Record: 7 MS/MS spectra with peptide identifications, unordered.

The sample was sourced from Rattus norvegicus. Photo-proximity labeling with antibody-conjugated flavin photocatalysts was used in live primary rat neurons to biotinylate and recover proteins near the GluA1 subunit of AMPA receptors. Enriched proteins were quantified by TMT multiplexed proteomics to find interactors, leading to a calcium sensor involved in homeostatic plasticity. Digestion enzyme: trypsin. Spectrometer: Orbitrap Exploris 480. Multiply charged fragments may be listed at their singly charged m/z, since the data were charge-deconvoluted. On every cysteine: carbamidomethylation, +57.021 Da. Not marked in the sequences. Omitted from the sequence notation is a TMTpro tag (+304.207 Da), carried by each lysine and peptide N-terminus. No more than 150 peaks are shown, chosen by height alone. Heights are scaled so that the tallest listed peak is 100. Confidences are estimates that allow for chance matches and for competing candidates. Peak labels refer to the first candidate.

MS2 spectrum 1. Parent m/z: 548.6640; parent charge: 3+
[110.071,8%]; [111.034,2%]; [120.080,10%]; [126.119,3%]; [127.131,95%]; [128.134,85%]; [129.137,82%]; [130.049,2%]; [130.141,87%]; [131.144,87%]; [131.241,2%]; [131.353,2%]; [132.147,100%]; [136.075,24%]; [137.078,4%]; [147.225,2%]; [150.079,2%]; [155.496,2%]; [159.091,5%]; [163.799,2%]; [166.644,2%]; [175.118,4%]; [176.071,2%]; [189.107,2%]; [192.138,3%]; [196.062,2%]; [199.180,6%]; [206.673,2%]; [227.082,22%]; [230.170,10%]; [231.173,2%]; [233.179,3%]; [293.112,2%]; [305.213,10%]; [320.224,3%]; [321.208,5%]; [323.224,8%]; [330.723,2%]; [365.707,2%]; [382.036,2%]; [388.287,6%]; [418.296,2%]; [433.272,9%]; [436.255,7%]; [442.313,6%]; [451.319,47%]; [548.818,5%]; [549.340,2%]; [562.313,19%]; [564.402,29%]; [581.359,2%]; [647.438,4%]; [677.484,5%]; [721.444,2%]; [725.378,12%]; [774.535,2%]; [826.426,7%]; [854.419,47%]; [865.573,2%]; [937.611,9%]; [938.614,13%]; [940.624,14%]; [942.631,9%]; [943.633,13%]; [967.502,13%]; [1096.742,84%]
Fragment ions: 126.12 reporter | 127.13 reporter | 128.13 reporter | 129.14 reporter | 130.14 reporter | 131.14 reporter | 132.15 reporter | 136.08 imm. Y | 137.08 imm. Y M+1 | 293.11 internal EY | 305.21 cleaved tag | 433.27 b1 | 451.32 y1 | 562.31 b2 | 564.40 y2 | 677.48 y3 | 725.38 b3 | 826.43 a4 | 854.42 b4 | 967.50 b5
Candidates:
#1 QEYELIIK 90%
Backbone bonds with an ion: 7 of 7; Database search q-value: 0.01; Protein: Keratin 23 (Krt23, A0A8I5ZLV8)

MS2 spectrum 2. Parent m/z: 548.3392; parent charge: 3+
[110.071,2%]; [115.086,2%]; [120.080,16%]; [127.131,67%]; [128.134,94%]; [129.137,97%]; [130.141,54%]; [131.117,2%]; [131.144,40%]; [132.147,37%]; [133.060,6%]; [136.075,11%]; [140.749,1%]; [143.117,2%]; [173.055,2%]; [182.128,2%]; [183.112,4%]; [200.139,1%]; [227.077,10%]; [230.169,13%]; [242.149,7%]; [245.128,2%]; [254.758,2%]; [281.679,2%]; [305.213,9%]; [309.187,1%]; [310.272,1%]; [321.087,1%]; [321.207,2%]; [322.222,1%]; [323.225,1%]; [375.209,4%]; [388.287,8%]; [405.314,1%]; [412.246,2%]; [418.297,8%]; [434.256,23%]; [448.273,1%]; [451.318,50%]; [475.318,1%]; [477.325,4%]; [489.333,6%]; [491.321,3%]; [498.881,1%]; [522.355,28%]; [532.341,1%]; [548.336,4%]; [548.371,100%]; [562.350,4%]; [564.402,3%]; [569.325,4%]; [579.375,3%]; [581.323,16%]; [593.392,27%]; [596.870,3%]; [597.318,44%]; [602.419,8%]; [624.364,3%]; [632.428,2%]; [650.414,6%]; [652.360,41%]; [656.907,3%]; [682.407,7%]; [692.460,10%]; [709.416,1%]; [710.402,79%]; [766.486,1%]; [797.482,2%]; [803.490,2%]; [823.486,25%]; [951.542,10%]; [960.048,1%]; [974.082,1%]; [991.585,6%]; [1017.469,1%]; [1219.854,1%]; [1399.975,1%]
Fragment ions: 127.13 reporter | 128.13 reporter | 129.14 reporter | 130.14 reporter | 131.14 reporter | 132.15 reporter | 136.08 imm. Y | 242.15 internal IQ | 305.21 cleaved tag | 434.26 b1 | 451.32 y1 | 522.36 y2 | 548.34 p+++ | 569.33 a2 | 593.39 y3 | 596.87 y8-NH3++ | 597.32 b2 | 682.41 a3 | 692.46 y4 | 710.40 b3 | 803.49 y5-NH3 | 823.49 b4 | 951.54 b5
Candidates:
#1 EYIIQVAAK 99%
Backbone bonds with an ion: 8 of 8; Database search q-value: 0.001; Protein: Ciliary neurotrophic factor receptor subunit alpha (Cntfr, Q08406)

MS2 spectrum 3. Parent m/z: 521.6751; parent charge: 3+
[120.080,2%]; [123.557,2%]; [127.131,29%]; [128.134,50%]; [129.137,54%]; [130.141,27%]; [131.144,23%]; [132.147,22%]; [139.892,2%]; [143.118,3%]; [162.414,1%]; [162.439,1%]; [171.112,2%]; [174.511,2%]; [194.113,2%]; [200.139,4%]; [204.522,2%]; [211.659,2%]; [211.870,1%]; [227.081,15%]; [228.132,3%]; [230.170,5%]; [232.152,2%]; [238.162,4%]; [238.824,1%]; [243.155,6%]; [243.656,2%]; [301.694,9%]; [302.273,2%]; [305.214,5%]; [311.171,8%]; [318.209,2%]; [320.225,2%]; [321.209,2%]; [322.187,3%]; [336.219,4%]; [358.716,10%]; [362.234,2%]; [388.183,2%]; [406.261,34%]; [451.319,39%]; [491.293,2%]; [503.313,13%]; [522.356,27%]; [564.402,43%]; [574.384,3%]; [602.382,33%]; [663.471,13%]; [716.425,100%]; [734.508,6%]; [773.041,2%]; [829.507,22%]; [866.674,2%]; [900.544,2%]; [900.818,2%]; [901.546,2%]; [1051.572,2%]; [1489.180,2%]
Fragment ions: 127.13 reporter | 128.13 reporter | 129.14 reporter | 130.14 reporter | 131.14 reporter | 132.15 reporter | 143.12 internal AV-CO | 171.11 internal AV | 200.14 internal NL-CO | 228.13 internal NL | 305.21 cleaved tag | 311.17 internal PVN | 406.26 b1 | 451.32 y1 | 503.31 b2 | 564.40 y2 | 574.38 a3 | 602.38 b3 | 663.47 y3 | 716.43 b4 | 734.51 y4 | 829.51 b5 | 900.54 b6 | 901.55 b6 M+1
Candidates:
#1 TPVNLAVLK 99%
Backbone bonds with an ion: 8 of 8; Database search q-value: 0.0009

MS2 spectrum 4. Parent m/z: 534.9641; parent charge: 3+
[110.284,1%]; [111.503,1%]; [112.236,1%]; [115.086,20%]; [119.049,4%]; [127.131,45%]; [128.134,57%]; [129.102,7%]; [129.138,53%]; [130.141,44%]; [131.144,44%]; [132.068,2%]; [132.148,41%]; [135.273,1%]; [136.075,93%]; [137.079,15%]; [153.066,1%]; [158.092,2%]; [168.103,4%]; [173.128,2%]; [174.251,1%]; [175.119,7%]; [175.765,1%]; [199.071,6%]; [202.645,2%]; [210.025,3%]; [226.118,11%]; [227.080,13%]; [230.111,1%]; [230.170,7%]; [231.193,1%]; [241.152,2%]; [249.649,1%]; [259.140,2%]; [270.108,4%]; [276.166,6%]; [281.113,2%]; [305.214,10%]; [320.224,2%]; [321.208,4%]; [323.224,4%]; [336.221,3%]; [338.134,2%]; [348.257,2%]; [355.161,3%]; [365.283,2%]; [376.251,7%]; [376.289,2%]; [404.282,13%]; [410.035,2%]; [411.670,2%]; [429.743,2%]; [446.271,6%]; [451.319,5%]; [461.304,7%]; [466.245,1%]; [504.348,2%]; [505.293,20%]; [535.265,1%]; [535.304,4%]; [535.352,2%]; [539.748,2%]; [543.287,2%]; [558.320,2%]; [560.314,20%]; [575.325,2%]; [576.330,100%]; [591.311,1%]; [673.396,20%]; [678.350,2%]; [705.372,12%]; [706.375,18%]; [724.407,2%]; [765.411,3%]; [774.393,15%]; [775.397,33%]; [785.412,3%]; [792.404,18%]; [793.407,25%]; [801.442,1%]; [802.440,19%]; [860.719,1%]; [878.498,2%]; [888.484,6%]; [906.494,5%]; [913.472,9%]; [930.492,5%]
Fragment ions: 127.13 reporter | 128.13 reporter | 129.14 reporter | 130.14 reporter | 131.14 reporter | 132.15 reporter | 158.09 y1-NH3 | 175.12 y1 | 259.14 y2-NH3 | 270.11 internal GDP | 276.17 y2 | 305.21 cleaved tag | 355.16 internal PQE | 376.29 a1 | 404.28 b1 | 446.27 y4 | 461.30 b2 | 543.29 y5-NH3 | 558.32 b3-H2O | 560.31 y5 | 576.33 b3 | 785.41 y7-NH3 | 801.44 b5 | 802.44 y7 | 930.49 b6
Candidates:
#1 VGDPQELNGITR 99%
Backbone bonds with an ion: 9 of 11; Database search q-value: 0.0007; Protein: Fatty acid synthase (Fasn, P12785)

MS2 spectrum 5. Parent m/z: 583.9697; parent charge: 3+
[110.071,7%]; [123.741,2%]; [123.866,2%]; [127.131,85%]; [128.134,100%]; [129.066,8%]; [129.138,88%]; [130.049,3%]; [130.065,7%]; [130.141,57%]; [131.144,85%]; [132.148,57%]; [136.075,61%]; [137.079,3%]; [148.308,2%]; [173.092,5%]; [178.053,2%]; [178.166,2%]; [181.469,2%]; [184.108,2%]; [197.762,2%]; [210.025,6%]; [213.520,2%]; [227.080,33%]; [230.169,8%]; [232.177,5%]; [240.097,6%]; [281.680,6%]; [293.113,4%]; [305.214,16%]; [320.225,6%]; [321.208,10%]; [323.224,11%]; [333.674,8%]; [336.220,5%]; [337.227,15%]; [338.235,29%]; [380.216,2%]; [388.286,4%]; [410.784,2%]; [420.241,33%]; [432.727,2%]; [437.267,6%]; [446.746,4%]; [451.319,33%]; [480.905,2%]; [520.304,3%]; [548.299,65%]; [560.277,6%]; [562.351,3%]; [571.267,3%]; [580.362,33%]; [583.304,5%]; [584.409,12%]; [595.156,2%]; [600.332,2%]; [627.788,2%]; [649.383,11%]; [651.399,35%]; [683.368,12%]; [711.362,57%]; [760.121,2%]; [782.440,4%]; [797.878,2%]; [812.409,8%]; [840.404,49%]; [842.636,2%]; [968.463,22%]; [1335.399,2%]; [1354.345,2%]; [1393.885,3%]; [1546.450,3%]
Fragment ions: 127.13 reporter | 128.13 reporter | 129.14 reporter | 130.14 reporter | 131.14 reporter | 132.15 reporter | 136.08 imm. Y | 137.08 imm. Y M+1 | 281.68 y2-H2O++ | 293.11 internal YE | 305.21 cleaved tag | 420.24 b1 | 446.75 y5-H2O++ | 451.32 y1 | 520.30 a2 | 548.30 b2 | 562.35 y2-H2O | 580.36 y2 | 651.40 y3 | 683.37 a3 | 711.36 b3 | 782.44 y4 | 812.41 a4 | 840.40 b4 | 968.46 b5
Candidates:
#1 DQYEQMAEK 99%
Backbone bonds with an ion: 8 of 8; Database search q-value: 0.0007

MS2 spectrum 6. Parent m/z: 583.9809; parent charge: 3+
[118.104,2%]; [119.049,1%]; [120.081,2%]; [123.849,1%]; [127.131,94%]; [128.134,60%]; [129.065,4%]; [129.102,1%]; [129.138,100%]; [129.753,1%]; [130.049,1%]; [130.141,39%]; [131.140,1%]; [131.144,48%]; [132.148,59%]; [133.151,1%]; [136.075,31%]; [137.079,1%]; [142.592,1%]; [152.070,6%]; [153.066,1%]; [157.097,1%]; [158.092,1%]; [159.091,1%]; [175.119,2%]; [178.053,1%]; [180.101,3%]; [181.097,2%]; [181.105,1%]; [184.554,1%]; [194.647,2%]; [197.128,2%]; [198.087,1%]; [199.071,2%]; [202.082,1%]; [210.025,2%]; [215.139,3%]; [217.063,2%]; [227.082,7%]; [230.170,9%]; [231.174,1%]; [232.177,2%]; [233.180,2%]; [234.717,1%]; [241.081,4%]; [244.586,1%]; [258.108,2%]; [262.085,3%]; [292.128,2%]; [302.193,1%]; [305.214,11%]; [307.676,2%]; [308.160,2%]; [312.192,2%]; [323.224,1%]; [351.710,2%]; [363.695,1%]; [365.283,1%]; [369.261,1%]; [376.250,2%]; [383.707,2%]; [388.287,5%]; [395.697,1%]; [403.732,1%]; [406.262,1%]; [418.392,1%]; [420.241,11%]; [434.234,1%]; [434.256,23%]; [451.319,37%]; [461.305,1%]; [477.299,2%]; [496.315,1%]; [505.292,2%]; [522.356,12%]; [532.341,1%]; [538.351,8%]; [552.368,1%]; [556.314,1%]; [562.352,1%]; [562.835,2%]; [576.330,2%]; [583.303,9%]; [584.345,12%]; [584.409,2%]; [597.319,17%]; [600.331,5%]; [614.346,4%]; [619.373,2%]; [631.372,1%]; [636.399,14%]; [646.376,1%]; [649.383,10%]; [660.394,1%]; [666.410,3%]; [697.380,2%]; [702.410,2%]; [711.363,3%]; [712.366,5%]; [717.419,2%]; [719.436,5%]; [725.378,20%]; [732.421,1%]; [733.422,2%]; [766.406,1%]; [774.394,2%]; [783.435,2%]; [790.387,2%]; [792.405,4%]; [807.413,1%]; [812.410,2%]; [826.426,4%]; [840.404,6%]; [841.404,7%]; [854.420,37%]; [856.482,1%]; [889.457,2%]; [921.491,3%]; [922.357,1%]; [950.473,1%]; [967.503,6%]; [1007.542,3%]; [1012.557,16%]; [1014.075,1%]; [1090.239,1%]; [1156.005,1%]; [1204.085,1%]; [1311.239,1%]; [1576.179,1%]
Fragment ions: 127.13 reporter | 128.13 reporter | 129.14 reporter | 130.14 reporter | 131.14 reporter | 131.14 reporter | 132.15 reporter | 133.15 reporter | 136.08 imm. Y | 137.08 imm. Y M+1 | 258.11 internal QE | 262.09 internal M(ox)N | 292.13 internal YQ | 305.21 cleaved tag | 383.71 y4-NH3++ | 406.26 a1 | 434.26 b1 | 451.32 y1 | 522.36 y2 | 597.32 b2 | 619.37 y3-NH3 | 636.40 y3 | 697.38 a3 | 719.44 y4-CH4SO | 725.38 b3 | 766.41 y4-NH3 | 783.44 y4 | 826.43 a4 | 854.42 b4 | 950.47 b5-NH3 | 967.50 b5 | 1007.54 y6-H2O
Candidates:
#1 EYQELM(ox)NAK 99%
Backbone bonds with an ion: 8 of 8; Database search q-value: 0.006; Protein: Type II keratin Kb24 (Krt84, A6KCQ4)

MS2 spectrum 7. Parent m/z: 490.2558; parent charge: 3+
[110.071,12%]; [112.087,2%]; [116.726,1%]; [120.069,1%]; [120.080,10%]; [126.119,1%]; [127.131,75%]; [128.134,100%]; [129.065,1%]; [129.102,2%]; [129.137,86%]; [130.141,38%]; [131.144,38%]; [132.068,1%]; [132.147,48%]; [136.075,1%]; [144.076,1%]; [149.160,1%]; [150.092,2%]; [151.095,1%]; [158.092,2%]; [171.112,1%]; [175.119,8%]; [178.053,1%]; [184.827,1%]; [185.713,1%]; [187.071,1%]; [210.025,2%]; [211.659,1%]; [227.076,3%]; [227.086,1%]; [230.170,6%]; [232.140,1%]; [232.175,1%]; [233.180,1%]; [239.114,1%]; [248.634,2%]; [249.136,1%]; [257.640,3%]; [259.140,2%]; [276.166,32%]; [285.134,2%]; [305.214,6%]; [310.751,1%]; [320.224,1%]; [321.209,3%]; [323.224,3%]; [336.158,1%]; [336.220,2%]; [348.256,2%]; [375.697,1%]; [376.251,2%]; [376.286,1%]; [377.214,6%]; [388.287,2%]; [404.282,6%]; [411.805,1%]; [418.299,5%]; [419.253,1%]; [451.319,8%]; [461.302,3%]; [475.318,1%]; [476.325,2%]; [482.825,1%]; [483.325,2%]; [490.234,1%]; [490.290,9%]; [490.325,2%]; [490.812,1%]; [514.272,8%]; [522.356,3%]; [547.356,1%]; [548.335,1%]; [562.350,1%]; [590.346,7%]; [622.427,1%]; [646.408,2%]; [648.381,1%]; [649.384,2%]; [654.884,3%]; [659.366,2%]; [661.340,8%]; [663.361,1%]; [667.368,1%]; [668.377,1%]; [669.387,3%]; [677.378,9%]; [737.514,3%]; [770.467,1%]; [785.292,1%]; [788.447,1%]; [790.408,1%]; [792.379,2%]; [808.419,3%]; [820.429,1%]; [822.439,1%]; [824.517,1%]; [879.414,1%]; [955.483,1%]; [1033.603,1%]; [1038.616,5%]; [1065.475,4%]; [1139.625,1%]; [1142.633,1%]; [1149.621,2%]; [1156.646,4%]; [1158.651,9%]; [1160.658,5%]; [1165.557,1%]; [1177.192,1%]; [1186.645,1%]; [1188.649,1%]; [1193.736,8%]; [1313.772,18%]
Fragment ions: 110.07 imm. H | 112.09 imm. R-NH3 | 120.08 imm. F | 126.12 reporter | 127.13 reporter | 128.13 reporter | 129.14 reporter | 130.14 reporter | 131.14 reporter | 132.15 reporter | 158.09 y1-NH3 | 175.12 y1 | 187.07 internal GE | 239.11 internal HT | 248.63 y4-H2O++ | 249.14 y4-H2O++ M+1 | 257.64 y4++ | 259.14 y2-NH3 | 276.17 y2 | 285.13 internal FH | 305.21 cleaved tag | 376.29 a1 | 377.21 y3 | 404.28 b1 | 461.30 b2 | 514.27 y4 | 562.35 a3 | 590.35 b3 | 649.38 a4 | 659.37 b4-H2O | 661.34 y5 | 677.38 b4 | 790.41 b5-H2O | 792.38 y6 | 808.42 b5 | 879.41 y7 | 955.48 b6 | 1065.48 y9
Candidates:
#1 VGESMFHTTR 99%
Backbone bonds with an ion: 9 of 9; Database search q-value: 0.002